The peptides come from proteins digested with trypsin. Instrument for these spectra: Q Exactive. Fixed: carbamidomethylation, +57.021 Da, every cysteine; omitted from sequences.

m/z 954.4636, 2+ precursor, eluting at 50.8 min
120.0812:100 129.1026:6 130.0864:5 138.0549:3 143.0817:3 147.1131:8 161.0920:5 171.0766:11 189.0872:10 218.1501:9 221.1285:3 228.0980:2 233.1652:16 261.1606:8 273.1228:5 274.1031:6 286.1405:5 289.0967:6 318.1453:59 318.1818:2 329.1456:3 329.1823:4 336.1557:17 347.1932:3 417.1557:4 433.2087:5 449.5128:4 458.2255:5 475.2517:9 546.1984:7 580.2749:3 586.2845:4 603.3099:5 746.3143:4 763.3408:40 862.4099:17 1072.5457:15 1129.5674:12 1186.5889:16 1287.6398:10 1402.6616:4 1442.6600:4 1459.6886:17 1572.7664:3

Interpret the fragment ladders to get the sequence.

In neutral form, the 2+ precursor at m/z 954.4636 has a mass of 1906.913 Da.

y series, reading in from the C-terminus, initial value water plus a proton (19.018):
y1 147.1131: +128.0953 = K
y2 218.1501: +71.0370 = A
y3 347.1932: +129.0431 = E
y4 475.2517: +128.0585 = Q
y5 603.3099: +128.0582 = Q
y6 763.3408: +160.0309 = C(+57.02)
y7 862.4099: +99.0691 = V
y9 1072.5457: +210.1358 = perhaps L/I + P (order unknown)
y10 1129.5674: +57.0217 = G
y11 1186.5889: +57.0215 = G
y12 1287.6398: +101.0509 = T
y13 1402.6616: +115.0218 = D
y14 1459.6886: +57.0270 = G
y15 1572.7664: +113.0778 = L/I
From the final y ion to the full peptide (MH+): 335.15 = a gap that this step does not resolve

The b ladder begins at 1.007 (a proton) and is read from the N-terminus:
b2 189.0872: +188.0799 = perhaps G + M, or S + T (order unknown)
b3 336.1557: +147.0685 = F

Result: [188.0799]FLGDTGG[210.1358]VCQQEAK, incomplete where a mass is shown. Leu and Ile weigh the same, so both are written L.

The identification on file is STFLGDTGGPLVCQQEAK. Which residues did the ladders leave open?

- ST: calculated 188.080, observed 188.0799
- PL: calculated 210.137, observed 210.1358
Calculated mass 1906.909 Da; observed 1906.913 Da.

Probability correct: 99%
Peak assignments: immonium F = 120.0812 | b3-H2O = 318.1453 | y6 = 763.3408 | y14 = 1459.6886 | b3 = 336.1557 | y7 = 862.4099 | int FL-CO = 233.1652 | y11 = 1186.5889 | y9 = 1072.5457 | y10 = 1129.5674 | b2-H2O = 171.0766 | y12 = 1287.6398 | b2 = 189.0872 | y4 = 475.2517 | y2 = 218.1501 | int FL = 261.1606 | y1 = 147.1131 | int CQQE = 546.1984 | y1-H2O = 129.1026 | int CQ = 289.0967 | int GDT = 274.1031 | y1-NH3 = 130.0864 | y5 = 603.3099 | a2 = 161.0920 | int FLGD = 433.2087 | y4-NH3 = 458.2255 | int LGD = 286.1405 | y14-NH3 = 1442.6600 | y13 = 1402.6616 | y3-H2O = 329.1823 | int CQQ = 417.1557 | y5-NH3 = 586.2845 | y6-NH3 = 746.3143 | y3 = 347.1932 | y15 = 1572.7664 | int QEA = 329.1456 | int FLG = 318.1818